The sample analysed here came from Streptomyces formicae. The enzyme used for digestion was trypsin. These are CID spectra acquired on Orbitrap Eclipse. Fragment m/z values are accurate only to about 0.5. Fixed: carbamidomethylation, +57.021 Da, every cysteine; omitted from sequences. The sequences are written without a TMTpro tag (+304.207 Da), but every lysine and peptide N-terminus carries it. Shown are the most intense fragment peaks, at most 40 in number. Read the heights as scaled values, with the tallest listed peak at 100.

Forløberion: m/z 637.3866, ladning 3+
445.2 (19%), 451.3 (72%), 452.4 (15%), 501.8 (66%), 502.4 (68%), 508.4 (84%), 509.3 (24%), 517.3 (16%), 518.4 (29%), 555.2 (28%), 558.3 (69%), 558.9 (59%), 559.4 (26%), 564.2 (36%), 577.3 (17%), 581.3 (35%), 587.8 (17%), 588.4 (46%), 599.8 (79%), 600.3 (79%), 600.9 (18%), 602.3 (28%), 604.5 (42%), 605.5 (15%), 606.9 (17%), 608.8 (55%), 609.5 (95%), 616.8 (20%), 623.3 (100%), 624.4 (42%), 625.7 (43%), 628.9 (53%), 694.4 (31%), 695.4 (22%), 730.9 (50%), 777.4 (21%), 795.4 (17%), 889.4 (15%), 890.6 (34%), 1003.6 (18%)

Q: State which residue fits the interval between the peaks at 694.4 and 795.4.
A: Gap 101.0: threonine (T), residue mass 101.0.

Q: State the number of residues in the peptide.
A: 13 residues in total.

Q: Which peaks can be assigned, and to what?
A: 445.2 -> b(6)++, 451.3 -> y(1), 452.4 -> y(1) iso1, 501.8 -> b(7)++, 508.4 -> y(2), 509.3 -> y(2) iso1, 558.3 -> b(8)++, 604.5 -> a(3), 608.8 -> b(9)++, 623.3 -> y(3), 624.4 -> y(3) iso1, 694.4 -> y(4), 730.9 -> b(12)++, 777.4 -> y(5)-H2O, 795.4 -> y(5), 889.4 -> b(6)

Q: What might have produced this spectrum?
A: LDVSGLLLTADGK, 99%

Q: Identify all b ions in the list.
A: b6, b7, b8, b9 and b12.

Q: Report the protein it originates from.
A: Tellurium resistance protein TerD (KY5_1814, A0A291Q5E9), residues 27 to 39 (other genes whose proteins hold it: 1).

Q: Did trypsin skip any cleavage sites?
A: No site was missed.